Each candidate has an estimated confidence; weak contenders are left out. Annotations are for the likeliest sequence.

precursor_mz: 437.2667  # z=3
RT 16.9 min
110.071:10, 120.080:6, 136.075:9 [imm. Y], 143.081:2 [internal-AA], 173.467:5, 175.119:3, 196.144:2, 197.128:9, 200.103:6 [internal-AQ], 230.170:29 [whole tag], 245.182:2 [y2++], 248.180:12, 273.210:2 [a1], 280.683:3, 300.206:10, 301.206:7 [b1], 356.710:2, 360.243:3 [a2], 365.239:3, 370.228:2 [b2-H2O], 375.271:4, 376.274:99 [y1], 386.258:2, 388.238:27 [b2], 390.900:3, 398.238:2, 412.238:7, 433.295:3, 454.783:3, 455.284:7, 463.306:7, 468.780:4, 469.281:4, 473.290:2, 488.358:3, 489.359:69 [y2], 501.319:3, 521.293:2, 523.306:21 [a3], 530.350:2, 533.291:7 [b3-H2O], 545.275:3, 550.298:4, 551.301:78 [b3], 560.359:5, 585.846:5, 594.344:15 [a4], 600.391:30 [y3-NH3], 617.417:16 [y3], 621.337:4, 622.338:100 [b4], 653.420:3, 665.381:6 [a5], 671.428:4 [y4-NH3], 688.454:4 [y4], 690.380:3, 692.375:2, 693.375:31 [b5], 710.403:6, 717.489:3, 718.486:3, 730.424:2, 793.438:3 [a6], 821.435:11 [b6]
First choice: [TMT6plex]-ASYAAQLK[TMT6plex]
Confidence in the match: 0.99
Modified residues: a TMT 6/10/11-plex tag on the N-terminus and a TMT 6/10/11-plex tag on K8 | Molecular formula: C54[13C]8H102N12[15N]2O16 | Calculated mass: 1308.7807 Da | Precursor error: -1.9 ppm | Matched intensity: 78% | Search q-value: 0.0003 | Measured neutral mass: 1308.778 Da

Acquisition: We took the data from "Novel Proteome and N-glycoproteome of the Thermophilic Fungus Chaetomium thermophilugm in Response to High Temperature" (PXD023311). The sample material stems from Thermochaetoides thermophila. Sample conditions: strain: CGMCC 3.17990; material: mycelium; medium: CCM medium; time: 3 days growth; temperature: 30, 50 and 55 °C mixed in one TMT set; fraction: 17. The proteins underwent trypsin digestion. The fragmentation method was HCD, and the measurements were made on Q Exactive Plus.